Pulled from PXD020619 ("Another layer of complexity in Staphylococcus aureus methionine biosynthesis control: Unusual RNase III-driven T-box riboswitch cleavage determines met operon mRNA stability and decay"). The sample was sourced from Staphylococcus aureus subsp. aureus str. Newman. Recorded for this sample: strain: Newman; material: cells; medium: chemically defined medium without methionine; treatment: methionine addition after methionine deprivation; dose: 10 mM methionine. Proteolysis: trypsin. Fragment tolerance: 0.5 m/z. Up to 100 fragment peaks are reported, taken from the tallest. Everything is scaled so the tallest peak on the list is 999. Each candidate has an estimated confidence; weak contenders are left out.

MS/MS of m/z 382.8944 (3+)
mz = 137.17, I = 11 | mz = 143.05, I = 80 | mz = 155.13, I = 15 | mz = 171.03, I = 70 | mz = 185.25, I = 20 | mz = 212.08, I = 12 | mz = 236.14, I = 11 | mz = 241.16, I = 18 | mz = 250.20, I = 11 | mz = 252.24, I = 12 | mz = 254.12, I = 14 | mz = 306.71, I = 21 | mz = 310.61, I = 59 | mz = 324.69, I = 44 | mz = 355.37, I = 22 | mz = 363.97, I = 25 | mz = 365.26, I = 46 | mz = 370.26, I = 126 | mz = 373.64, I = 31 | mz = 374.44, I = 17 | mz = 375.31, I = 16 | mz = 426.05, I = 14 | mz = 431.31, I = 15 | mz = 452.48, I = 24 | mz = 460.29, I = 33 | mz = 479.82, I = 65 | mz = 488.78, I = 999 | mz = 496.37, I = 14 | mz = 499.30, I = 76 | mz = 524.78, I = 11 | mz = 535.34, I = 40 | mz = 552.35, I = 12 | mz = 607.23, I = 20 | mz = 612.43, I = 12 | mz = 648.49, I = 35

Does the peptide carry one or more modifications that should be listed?
Yes. Modification entry: a heavy SILAC label on K4 and a heavy SILAC label on K11.

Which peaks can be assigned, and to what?
370.26 y(4) | 499.30 y(5) | 306.71 y(6)(2+) | 488.78 y(9)(2+) | 171.03 b(2) | 535.34 b(5) | 648.49 b(6) | 324.69 b(6)(2+) | 479.82 y(9)-H2O(2+) | 143.05 a(2)

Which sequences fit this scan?
* GIDK(+8)IIEGASK(+8) (99%)

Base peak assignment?
At m/z 488.78 the ion is y(9)(2+), which denotes the last 9 residues (DKIIEGASK), charge 2+.

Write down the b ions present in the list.
b2, b5 and b6.